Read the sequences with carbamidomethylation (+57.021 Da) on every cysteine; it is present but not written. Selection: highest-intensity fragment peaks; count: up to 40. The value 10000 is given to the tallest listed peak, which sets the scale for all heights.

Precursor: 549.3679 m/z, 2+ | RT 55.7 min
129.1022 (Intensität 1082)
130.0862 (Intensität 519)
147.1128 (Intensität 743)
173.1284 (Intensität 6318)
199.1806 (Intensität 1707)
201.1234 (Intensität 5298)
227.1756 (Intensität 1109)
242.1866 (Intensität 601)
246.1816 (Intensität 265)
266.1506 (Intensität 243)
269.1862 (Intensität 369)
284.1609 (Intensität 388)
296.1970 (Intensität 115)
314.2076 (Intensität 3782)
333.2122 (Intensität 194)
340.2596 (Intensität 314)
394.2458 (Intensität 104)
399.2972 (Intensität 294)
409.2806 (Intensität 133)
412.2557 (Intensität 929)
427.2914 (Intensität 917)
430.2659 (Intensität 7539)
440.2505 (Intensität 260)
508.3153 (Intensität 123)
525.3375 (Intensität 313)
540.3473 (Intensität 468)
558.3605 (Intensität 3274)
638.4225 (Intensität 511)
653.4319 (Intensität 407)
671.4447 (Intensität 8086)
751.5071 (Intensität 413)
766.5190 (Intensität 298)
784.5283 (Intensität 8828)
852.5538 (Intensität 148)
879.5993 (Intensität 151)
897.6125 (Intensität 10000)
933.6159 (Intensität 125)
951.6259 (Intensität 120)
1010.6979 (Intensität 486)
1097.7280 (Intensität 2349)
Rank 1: SLLILKPSVK (confidence 99%)
Modified residues: none | Formula: C52H96N12O13 | Calculated mass: 1096.7220 Da | Matched intensity: 97% | Observed mass: 1096.721 Da | Residues whose order the peaks leave open: none
Fragment ions:
y8+: 897.6125
y7+: 784.5283
y6+: 671.4447
y4+: 430.2659
a2+: 173.1284
b2+: 201.1234
b3+: 314.2076
y5+: 558.3605
prec+: 1097.7280
internal LL-CO: 199.1806
internal LL: 227.1756
y1-H2O+: 129.1022
y4-H2O+: 412.2557
b4+: 427.2914
y1+: 147.1128
internal LK: 242.1866
y1-NH3+: 130.0862
y9+: 1010.6979
y5-H2O+: 540.3473
y6-H2O+: 653.4319
internal PSV: 284.1609
internal LLI: 340.2596
y7-H2O+: 766.5190
a4+: 399.2972
y2+: 246.1816
internal PSV-H2O: 266.1506
y3+: 333.2122
y8-H2O+: 879.5993
b8+: 852.5538
b4-H2O+: 409.2806
b9-H2O+: 933.6159
b9+: 951.6259
b3-H2O+: 296.1970

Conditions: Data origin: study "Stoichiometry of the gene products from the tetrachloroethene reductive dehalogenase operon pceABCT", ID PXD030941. Sonication lysis, ultracentrifugation into soluble and membrane fractions, RapiGest, reduction/alkylation, Trypsin/LysC digestion, C18 stage tip; nanoLC C18 150 min gradient on Orbitrap Exploris 480, DDA top10 HCD. The peptides come from proteins digested with trypsin. The instrument was Orbitrap Exploris 480.